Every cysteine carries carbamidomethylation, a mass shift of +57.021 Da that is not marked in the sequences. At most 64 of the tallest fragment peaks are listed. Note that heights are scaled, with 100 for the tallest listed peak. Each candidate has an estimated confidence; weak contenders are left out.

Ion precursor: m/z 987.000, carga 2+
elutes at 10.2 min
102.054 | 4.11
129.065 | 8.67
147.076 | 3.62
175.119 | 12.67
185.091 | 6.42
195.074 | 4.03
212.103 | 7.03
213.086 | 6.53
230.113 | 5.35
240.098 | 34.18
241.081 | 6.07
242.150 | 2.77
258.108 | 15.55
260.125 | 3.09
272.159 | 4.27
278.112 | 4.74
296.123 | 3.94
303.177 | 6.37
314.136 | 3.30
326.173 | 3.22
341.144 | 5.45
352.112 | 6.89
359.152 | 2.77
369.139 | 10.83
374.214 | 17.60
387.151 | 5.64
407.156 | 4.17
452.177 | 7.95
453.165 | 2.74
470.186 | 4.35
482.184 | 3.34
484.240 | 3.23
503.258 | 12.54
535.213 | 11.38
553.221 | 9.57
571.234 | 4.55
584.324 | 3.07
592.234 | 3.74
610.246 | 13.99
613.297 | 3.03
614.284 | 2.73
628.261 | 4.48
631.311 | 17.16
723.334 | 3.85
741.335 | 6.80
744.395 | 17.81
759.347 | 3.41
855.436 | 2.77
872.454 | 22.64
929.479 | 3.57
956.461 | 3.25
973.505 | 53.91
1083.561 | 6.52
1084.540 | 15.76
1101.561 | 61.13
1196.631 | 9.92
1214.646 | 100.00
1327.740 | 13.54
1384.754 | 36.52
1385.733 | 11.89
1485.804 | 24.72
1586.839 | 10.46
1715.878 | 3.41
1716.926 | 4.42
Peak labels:
- 175.119: y1 +R
- 303.177: y2 +Q
- 374.214: y3 +A
- 503.258: y4 +E
- 631.311: y5 +Q
- 744.395: y6 +L
- 872.454: y7 +Q
- 973.505: y8 +T
- 1214.646: y10 +LQ
- 1327.740: y11 +I
- 1384.754: y12 +G
- 1485.804: y13 +T
- 1586.839: y14 +T
- 1715.878: y15 +E
- 258.108: b2 +EQ
- 387.151: b3 +E
- 759.347: b7
- 613.297: y5-H2O
- 614.284: y5-NH3
- 855.436: y7-NH3
- 956.461: y8-NH3
- 1083.561: y9-H2O
- 1084.540: y9-NH3
- 1196.631: y10-H2O
- 240.098: b2-H2O
- 241.081: b2-NH3
- 369.139: b3-H2O
- 470.186: b4-H2O
- 571.234: b5-H2O
- 628.261: b6-H2O
- 741.335: b7-H2O
- 102.054: a1
- 230.113: a2
- 359.152: a3
- 242.150: int. LQ
- 260.125: int. TTG
- 272.159: int. TGI
First choice: EQETTGILQTQLQEAQR
Certainty: confident, 99%
Could also be: none
Modified residues: none
Molecular formula: C81H137N25O32
Calculated mass: 1971.9861 Da
Bonds covered: 14 of 16
Observed mass: 1971.985 Da
Residues the ladder does not order: E1-Q2, L8-Q9

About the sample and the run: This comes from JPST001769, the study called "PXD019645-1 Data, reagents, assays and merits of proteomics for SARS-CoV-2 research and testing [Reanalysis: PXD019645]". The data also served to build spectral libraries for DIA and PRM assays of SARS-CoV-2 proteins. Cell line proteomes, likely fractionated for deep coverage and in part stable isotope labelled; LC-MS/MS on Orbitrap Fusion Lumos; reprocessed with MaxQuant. Protein cleavage by trypsin. The instrument was Orbitrap Fusion Lumos.